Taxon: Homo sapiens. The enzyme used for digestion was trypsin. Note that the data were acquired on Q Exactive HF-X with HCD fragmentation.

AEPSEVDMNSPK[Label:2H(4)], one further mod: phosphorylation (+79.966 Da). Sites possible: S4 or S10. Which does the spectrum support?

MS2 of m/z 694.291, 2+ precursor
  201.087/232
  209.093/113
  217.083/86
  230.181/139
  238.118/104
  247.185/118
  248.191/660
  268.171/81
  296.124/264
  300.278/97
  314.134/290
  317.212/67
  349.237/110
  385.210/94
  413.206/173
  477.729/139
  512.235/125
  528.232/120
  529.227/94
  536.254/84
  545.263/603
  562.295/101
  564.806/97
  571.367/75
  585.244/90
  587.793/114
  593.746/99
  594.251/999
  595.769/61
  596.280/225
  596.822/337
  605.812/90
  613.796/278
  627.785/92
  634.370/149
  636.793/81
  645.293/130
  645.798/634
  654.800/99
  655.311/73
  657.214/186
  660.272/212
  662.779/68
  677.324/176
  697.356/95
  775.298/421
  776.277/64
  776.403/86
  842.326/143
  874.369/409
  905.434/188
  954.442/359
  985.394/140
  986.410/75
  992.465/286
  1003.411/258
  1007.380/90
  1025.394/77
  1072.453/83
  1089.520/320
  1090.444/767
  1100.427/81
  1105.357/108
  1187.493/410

y6 at 775.298, y7 at 874.369 and y8 at 1003.411 can be matched with the modification on S10, but not with it on S4. The modification is located at S10, i.e. AEPSEVDMNS[Phospho]PK[Label:2H(4)].

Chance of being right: 99%
Annotated peaks:
- y2, 248.191
- y4, 529.227
- y5, 660.272
- y6, 775.298
- y7, 874.369
- y8, 1003.411
- y9, 1090.444
- y10, 1187.493
- y10²⁺, 594.251
- b2, 201.087
- y2-H2O, 230.181
- y3-H3PO4, 317.212
- y5-H3PO4, 562.295
- y6-H3PO4, 677.324
- y8-H3PO4, 905.434
- y8-H2O, 985.394
- y9-H3PO4, 992.465
- y10-H3PO4, 1089.520
- y10-H3PO4²⁺, 545.263
- y10-H2O²⁺, 585.244
- SE internal, 217.083
- EPS-H2O internal, 296.124
- EPS internal, 314.134
- PSEV internal, 413.206
- PSEVD internal, 528.232